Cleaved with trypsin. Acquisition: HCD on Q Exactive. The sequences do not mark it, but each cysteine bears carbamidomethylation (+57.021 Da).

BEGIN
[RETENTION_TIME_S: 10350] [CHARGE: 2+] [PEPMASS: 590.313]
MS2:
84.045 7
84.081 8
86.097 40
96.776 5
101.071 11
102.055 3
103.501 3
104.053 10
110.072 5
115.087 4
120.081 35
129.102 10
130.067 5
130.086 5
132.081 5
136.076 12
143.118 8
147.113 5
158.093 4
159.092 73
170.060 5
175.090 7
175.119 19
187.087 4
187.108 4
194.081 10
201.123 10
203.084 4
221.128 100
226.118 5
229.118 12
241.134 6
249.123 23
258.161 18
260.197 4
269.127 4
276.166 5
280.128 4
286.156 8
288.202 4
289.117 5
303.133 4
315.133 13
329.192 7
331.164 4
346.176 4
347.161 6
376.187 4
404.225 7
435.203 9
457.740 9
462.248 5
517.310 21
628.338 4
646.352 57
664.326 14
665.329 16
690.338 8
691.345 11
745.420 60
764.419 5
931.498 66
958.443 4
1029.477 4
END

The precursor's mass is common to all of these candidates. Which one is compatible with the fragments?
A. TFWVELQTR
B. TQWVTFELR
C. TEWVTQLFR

A.

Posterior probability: 0.99
Fragment annotation: [(175.119, "y1"), (276.166, "y2"), (404.225, "y3"), (517.310, "y4"), (646.352, "y5"), (745.420, "y6"), (931.498, "y7"), (249.123, "b2"), (435.203, "b3"), (158.093, "y1-17"), (628.338, "y5-18"), (457.740, "y7-17^2+"), (221.128, "a2"), (201.123, "VE-28 internal"), (229.118, "VE internal"), (258.161, "WV-28 internal"), (286.156, "WV internal"), (84.045, "imm. E-18"), (86.097, "imm. L/I"), (101.071, "imm. Q"), (102.055, "imm. E"), (120.081, "imm. F"), (159.092, "imm. W")]